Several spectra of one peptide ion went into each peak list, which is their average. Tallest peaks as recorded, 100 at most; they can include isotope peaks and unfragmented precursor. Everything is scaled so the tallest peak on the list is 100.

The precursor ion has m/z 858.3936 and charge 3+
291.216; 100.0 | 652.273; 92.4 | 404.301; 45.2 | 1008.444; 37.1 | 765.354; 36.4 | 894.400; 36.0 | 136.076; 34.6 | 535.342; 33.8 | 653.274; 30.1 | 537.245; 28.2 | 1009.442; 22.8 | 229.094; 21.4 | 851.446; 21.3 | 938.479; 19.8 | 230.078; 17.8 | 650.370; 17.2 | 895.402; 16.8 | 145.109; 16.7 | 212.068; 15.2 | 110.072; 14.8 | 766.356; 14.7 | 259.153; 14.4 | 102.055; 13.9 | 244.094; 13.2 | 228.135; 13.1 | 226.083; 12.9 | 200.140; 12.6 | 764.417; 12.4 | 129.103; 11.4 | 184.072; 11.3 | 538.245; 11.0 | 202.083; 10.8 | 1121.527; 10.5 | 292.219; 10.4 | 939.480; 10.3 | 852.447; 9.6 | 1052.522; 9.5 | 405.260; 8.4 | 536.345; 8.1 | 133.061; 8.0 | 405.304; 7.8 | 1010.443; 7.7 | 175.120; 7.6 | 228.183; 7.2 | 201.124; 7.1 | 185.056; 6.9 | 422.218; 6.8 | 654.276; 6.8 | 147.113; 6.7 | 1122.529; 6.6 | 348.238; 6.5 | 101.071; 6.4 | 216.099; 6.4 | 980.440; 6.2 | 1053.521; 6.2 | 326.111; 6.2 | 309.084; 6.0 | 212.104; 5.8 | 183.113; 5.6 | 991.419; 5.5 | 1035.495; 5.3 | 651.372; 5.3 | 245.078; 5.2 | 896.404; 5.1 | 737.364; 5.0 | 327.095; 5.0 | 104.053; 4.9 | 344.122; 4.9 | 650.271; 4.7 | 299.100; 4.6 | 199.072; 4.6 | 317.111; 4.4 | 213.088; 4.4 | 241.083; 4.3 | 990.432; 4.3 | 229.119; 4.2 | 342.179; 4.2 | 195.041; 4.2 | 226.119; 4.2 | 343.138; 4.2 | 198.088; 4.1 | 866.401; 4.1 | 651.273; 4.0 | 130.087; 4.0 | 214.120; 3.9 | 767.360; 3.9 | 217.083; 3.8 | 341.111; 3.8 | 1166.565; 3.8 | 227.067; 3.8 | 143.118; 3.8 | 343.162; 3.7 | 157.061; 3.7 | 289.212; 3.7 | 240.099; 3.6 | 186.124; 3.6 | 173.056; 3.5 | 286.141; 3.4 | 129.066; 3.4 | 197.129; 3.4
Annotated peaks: 291.22 (y1) | 404.30 (y2) | 535.34 (y3) | 650.37 (y4) | 764.42 (y5) | 851.45 (y6) | 938.48 (y7) | 1052.52 (y8) | 1166.57 (y9) | 259.15 (b1) | 422.22 (b2) | 537.25 (b3) | 652.27 (b4) | 765.35 (b5) | 894.40 (b6) | 1008.44 (b7) | 1121.53 (b8) | 1035.50 (y8-NH3) | 990.43 (b7-H2O) | 991.42 (b7-NH3) | 737.36 (a5) | 866.40 (a6) | 980.44 (a7) | 173.06 (internal GD) | 184.07 (internal NS-H2O) | 200.14 (internal NL-CO) | 201.12 (internal DI-CO) | 202.08 (internal NS) | 216.10 (internal EN-CO) | 226.08 (internal EN-H2O) | 228.14 (internal NL) | 229.09 (internal NN) | 229.12 (internal DI) | 230.08 (internal DN) | 244.09 (internal EN) | 286.14 (internal LGD) | 299.10 (internal SND-H2O) | 317.11 (internal SND) | 343.14 (internal NNN) | 344.12 (internal DNN) | 102.06 (immonium E) | 104.05 (immonium M) | 136.08 (immonium Y) | 145.11 (cleaved tag) | 292.22 (y1 iso1) | 405.30 (y2 iso1) | 536.35 (y3 iso1) | 538.25 (b3 iso1) | 651.37 (y4 iso1) | 653.27 (b4 iso1) | 654.28 (b4 iso2) | 766.36 (b5 iso1) | 767.36 (b5 iso2) | 852.45 (y6 iso1) | 895.40 (b6 iso1) | 896.40 (b6 iso2) | 939.48 (y7 iso1) | 1009.44 (b7 iso1) | 1010.44 (b7 iso2) | 1053.52 (y8 iso1) | 1122.53 (b8 iso1)
Candidates, best first:
  [+144.1021]-NYDDIENLGDNNNSSNDMLK[+144.1021] [99%]
Theoretical neutral mass: 2572.1591 Da | Matched intensity: 81% | Bonds covered: 17 of 19 | Order not fixed by the main ion series: G9-N11

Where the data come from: Origin (species): Plasmodium falciparum. Fragmentation mode: HCD.